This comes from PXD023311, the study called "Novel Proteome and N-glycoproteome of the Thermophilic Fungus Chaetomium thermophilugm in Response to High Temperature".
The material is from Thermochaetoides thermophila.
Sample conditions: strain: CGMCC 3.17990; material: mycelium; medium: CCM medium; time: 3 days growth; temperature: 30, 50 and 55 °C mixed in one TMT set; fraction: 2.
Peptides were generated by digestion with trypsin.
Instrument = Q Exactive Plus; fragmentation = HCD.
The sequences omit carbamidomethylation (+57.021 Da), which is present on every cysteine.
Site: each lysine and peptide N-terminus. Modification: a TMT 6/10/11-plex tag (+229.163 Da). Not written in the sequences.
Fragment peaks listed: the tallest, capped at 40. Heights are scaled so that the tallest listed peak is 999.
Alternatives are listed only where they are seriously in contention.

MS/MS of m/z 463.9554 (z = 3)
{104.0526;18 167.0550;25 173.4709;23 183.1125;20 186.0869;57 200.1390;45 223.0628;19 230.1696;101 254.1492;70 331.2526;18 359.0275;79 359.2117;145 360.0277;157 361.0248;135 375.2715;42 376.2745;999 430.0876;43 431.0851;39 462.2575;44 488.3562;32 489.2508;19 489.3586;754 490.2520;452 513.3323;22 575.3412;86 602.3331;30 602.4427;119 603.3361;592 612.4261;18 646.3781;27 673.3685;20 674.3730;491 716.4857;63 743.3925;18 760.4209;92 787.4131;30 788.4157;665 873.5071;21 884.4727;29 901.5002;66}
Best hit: EMIANLLK
Match probability: 99%
PTMs: only the fixed ones | Formula: C57[13C]8H114N12[15N]2O16S | Backbone bonds with an ion: 7 of 7 | Protein match: C-8 sterol isomerase (CTHT_0062240, G0SE32) | Species: Chaetomium thermophilum | Measured neutral mass: 1388.844 Da | Order not fixed by the main ion series: none
Identified fragments: 376.2745: y1; 489.3586: y2; 602.4427: y3; 716.4857: y4; 359.2117: b1; 490.2520: b2; 603.3361: b3; 674.3730: b4; 788.4157: b5; 901.5002: b6; 884.4727: b6-NH3; 462.2575: a2; 575.3412: a3; 646.3781: a4; 760.4209: a5; 873.5071: a6; 186.0869: internal AN; 104.0526: immonium M; 230.1696: intact tag